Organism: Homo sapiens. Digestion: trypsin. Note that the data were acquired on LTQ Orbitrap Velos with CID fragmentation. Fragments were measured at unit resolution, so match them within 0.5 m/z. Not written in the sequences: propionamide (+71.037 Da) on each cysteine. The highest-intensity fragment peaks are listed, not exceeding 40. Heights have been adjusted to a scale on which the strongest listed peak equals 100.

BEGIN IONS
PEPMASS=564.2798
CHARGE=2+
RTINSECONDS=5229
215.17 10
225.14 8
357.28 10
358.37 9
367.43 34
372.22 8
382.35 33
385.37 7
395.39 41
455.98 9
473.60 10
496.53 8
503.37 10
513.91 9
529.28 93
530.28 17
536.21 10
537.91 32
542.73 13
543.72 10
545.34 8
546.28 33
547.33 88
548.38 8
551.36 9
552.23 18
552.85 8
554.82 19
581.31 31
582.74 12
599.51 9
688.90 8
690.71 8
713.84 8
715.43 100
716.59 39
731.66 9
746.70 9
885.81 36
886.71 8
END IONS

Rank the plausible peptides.
EIGLWFHPE
How sure: 0.95
Other possibilities: nothing close

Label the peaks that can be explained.
215.17 a2
225.14 b2-H2O
382.35 y3
385.37 a4
395.39 b4-H2O
529.28 y4
530.28 y4 13C
599.51 b5
715.43 y5
716.59 y5 13C

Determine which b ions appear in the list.
b5.

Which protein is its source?
Nucleoside diphosphate kinase A (NME1, P15531), residues 129 to 137.